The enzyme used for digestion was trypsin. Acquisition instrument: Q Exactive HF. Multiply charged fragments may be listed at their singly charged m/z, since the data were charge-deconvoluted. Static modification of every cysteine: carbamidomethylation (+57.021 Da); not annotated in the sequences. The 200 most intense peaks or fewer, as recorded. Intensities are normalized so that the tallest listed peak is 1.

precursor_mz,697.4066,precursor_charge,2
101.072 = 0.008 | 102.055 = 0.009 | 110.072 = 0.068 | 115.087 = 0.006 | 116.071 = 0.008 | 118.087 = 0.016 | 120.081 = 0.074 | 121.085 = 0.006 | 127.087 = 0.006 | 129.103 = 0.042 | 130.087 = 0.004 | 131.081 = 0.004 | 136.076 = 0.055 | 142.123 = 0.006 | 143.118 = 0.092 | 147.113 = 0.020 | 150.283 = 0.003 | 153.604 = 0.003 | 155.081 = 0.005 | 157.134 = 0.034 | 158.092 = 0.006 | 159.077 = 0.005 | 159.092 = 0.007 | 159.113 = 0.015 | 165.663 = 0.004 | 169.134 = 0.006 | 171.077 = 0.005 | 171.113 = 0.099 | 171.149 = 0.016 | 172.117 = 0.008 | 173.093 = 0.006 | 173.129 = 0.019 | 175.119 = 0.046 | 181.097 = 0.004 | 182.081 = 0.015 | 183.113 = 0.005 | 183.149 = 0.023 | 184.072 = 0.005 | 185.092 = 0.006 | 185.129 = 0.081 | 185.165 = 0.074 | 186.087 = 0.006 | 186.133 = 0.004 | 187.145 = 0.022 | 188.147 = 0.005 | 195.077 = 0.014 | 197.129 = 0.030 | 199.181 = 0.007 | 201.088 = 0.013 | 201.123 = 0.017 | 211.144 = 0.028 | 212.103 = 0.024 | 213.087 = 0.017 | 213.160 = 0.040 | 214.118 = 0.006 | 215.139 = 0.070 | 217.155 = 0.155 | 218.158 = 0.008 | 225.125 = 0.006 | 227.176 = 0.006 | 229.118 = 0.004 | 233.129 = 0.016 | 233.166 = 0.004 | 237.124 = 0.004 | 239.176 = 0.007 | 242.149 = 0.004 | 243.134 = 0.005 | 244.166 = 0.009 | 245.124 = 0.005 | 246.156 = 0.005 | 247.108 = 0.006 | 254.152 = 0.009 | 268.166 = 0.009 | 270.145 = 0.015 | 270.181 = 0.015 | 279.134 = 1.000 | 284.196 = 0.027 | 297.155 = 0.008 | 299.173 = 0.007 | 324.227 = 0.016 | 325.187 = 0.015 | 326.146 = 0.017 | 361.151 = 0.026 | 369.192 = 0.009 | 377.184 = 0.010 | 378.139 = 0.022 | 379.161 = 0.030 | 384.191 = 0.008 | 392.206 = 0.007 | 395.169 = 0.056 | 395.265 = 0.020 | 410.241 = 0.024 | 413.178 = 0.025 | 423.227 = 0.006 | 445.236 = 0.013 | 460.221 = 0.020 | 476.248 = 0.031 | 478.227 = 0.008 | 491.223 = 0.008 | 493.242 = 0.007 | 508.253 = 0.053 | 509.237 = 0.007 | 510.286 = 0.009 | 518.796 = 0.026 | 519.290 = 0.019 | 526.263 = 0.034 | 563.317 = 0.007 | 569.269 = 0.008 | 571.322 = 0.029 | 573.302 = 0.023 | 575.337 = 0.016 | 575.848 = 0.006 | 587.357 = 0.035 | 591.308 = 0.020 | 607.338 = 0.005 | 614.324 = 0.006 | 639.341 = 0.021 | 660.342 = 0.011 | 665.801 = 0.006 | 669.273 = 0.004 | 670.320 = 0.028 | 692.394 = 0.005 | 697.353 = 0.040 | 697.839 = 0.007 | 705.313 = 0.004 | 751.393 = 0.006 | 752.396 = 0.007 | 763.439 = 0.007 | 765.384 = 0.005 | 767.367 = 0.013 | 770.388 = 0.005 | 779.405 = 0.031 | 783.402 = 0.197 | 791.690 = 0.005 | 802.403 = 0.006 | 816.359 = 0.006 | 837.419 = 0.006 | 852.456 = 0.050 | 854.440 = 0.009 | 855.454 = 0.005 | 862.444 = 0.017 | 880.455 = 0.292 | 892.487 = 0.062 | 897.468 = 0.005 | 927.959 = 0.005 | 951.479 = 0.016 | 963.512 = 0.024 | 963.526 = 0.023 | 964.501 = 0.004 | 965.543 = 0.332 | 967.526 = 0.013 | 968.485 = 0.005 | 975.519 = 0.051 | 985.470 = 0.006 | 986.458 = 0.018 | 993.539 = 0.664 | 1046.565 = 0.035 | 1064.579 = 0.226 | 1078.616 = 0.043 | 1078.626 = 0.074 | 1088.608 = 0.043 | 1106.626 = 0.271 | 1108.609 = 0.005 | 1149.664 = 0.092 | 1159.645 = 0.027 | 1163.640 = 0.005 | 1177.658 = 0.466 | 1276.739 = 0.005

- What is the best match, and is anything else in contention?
  1. LTAERPDPILAVV, 0.99

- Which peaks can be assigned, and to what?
  993.539,b9+
1177.658,b11+
965.543,a9+
880.455,b8+
1106.626,b10+
783.402,b7+
217.155,y2+
1149.664,a11+
1078.626,a10+
215.139,b2+
852.456,a8+
1088.608,b10-H2O+
197.129,b2-H2O+
571.322,b5+
1159.645,b11-H2O+
284.196,int(LAV)
187.145,a2+
395.265,int(PILA)
862.444,b8-H2O+
118.087,y1+
324.227,int(PIL)
270.181,y3-H2O+
369.192,int(RPD)
268.166,b3-H2O+
102.055,imm. E
218.158,y2+ isotope
392.206,b7++
423.227,int(PDPI)
765.384,b7-H2O+
1276.739,b12+
188.147,a2+ isotope

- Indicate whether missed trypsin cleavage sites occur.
  Missed sites: 0.

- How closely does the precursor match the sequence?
  Calc. m/z 697.4061, error +0.7 ppm.

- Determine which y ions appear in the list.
  y1 and y2.

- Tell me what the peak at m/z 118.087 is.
  m/z 118.087 = y1+; the last residue (V), charge 1+.